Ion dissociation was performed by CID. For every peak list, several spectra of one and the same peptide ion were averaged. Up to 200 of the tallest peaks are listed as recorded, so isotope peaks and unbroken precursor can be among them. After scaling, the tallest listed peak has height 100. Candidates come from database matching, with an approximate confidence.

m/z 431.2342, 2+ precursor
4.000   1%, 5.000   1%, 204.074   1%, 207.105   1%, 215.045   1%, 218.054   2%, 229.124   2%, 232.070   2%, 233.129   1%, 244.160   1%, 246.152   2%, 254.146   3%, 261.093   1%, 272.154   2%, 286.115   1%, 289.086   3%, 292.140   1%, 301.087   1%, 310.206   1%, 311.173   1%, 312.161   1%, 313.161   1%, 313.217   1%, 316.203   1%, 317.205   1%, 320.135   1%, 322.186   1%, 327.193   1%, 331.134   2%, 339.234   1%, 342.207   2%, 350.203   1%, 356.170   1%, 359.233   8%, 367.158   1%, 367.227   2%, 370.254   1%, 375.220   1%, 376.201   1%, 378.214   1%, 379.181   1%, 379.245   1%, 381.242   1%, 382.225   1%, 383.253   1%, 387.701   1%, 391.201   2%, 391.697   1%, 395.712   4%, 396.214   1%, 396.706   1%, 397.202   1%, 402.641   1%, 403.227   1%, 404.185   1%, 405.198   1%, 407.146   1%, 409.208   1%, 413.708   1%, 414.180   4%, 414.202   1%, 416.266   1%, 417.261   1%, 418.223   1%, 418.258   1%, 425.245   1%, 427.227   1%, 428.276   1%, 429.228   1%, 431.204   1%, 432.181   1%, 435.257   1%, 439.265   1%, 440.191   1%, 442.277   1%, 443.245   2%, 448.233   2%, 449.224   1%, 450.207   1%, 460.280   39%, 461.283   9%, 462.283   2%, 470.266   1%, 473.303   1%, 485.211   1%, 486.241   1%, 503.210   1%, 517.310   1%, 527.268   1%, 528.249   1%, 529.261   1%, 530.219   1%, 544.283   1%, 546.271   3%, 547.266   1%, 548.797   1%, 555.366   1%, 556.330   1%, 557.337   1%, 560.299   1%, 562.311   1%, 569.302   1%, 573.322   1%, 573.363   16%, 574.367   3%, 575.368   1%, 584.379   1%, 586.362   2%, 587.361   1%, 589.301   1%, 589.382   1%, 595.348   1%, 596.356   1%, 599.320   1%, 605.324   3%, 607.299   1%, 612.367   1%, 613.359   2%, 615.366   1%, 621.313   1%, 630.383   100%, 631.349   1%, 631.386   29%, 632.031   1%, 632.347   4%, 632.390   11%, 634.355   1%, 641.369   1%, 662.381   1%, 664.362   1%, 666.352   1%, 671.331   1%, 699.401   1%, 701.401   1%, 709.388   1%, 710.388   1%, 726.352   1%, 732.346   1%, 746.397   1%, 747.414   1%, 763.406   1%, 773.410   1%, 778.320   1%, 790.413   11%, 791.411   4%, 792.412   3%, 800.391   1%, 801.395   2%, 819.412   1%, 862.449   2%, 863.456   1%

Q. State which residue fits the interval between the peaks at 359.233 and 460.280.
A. The two peaks differ by 101.047; this matches threonine (T), residue mass 101.048.

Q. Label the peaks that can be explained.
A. 246.15 = y2 +AR | 359.23 = y3 +I | 460.28 = y4 +T | 573.36 = y5 +I | 630.38 = y6 +G | 790.41 = y7 +C[+57.0215] | 395.71 = y7++ | 232.07 = b2 +AC[+57.0215] | 229.12 = y2-NH3 | 342.21 = y3-NH3 | 442.28 = y4-H2O | 556.33 = y5-NH3 | 612.37 = y6-H2O | 613.36 = y6-NH3 | 485.21 = b5-H2O | 204.07 = a2 | 261.09 = a3 | 218.05 = int. C[+57.0215]G | 254.15 = int. GIT-H2O | 272.15 = int. GIT | 331.13 = int. C[+57.0215]GI | 432.18 = int. C[+57.0215]GIT | 396.21 = y7++ iso1 | 461.28 = y4 iso1 | 462.28 = y4 iso2 | 574.37 = y5 iso1 | 575.37 = y5 iso2 | 631.39 = y6 iso1 | 632.39 = y6 iso2 | 791.41 = y7 iso1 | 792.41 = y7 iso2

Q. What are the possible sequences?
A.
1. AC[+57.0215]GITIAR | 0.99